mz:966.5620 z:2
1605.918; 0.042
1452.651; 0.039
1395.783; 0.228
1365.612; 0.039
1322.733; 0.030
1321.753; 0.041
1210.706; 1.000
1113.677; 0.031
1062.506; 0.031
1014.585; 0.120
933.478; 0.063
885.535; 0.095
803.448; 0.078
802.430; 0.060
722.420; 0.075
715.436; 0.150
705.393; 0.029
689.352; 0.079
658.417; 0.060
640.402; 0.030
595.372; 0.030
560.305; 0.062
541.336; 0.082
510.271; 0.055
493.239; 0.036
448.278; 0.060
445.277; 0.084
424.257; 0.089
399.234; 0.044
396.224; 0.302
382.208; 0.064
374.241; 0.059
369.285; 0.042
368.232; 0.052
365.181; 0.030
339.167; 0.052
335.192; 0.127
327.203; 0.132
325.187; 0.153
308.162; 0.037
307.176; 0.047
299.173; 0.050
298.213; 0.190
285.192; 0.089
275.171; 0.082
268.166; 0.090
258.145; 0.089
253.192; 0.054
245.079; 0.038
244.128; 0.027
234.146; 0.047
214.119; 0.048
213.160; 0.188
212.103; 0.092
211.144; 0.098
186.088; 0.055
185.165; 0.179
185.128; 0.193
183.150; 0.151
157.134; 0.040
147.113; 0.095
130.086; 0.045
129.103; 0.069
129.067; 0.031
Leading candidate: no reliable match
Measured neutral mass: 1931.109 Da

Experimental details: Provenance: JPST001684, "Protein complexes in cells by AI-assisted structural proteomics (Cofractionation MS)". The sample derives from Bacillus subtilis subsp. subtilis str. 168. Sample details: strain: 168. The digesting enzyme was trypsin. Instrument: Q Exactive.